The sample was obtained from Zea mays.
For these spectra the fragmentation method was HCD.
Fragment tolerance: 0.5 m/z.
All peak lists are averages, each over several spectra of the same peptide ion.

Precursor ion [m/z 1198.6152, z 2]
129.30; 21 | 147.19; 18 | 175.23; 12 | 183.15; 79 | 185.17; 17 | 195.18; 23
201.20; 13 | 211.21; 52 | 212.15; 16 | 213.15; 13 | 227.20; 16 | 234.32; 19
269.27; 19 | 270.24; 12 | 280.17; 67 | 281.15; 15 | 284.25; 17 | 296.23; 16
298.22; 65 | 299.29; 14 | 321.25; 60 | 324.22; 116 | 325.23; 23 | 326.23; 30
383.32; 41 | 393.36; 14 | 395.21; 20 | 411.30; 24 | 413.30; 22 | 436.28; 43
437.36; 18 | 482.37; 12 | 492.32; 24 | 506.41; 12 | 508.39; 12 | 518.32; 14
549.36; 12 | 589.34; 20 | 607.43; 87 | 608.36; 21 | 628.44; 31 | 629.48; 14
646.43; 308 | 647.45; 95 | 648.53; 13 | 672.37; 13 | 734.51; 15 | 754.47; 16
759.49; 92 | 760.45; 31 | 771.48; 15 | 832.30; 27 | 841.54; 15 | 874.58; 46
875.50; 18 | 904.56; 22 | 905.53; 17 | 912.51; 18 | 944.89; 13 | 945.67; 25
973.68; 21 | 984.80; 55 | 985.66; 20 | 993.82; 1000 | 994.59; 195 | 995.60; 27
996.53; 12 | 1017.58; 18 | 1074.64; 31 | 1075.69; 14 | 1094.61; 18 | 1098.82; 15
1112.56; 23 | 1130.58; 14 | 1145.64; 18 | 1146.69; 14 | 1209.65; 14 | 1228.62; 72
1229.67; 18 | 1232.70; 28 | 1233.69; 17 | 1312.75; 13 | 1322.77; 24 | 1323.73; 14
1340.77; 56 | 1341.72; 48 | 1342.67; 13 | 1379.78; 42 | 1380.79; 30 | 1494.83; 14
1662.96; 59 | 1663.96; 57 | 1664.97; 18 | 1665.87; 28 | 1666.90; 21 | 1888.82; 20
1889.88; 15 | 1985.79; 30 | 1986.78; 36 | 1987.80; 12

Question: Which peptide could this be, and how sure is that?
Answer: LSPLPPEPADFSATVDIPLDSSK
Estimated confidence: 99%

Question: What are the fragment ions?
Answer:
| m/z | ion |
|---|---|
| 993.82 | y19++ |
| 646.43 | y6+ |
| 647.45 | y6+ isotope |
| 759.49 | y7+ |
| 183.15 | b2-H2O+ |
| 280.17 | b3-H2O+ |
| 298.22 | b3+ |
| 321.25 | y3+ |
| 1662.96 | y16+ |
| 1663.96 | y16+ isotope |
| 436.28 | y4+ |
| 1379.78 | y13+ |
| 383.32 | a4+ |
| 760.45 | y7+ isotope |
| 1074.64 | y10+ |
| 628.44 | y6-H2O+ |
| 1380.79 | y13+ isotope |
| 1232.70 | y12+ |
| 411.30 | b4+ |
| 1322.77 | b13+ |
| 129.30 | y1-H2O+ |
| 973.68 | y9+ |
| 147.19 | y1+ |
| 1075.69 | y10+ isotope |
| 1323.73 | b13+ isotope |
| 549.36 | y5+ |